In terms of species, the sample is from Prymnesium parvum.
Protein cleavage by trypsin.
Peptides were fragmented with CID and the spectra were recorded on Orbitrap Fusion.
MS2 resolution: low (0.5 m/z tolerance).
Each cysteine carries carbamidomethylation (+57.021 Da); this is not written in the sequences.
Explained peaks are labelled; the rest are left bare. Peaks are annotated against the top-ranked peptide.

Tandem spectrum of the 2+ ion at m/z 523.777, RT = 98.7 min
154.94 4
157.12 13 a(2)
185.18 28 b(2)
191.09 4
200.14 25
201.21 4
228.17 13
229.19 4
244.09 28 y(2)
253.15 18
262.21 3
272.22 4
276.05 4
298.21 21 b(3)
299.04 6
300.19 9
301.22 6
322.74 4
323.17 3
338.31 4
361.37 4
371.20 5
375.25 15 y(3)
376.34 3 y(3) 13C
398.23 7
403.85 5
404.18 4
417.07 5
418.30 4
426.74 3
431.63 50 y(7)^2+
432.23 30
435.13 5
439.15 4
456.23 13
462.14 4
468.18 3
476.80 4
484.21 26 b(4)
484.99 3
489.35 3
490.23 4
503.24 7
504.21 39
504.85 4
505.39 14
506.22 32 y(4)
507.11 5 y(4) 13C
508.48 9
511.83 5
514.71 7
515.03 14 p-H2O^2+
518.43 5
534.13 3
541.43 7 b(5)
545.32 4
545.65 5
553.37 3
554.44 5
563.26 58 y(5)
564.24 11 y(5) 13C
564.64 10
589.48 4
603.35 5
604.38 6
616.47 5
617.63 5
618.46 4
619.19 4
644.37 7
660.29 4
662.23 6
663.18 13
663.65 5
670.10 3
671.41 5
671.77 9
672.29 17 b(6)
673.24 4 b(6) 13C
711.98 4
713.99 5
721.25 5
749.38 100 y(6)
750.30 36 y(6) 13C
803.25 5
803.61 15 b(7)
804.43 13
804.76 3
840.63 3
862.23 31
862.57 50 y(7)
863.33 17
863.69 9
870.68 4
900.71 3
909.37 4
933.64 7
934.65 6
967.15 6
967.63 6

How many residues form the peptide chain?
It has 9 residues.

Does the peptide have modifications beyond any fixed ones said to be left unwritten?
Negative.

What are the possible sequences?
LAIWGMMPK, 99%

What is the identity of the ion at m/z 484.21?
The ion observed at m/z 484.21 is b(4). It represents the first 4 residues (LAIW), charge 1+.

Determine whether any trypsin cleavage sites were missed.
Missed cleavages: none.

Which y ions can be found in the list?
y2, y3, y4, y5, y6 and y7.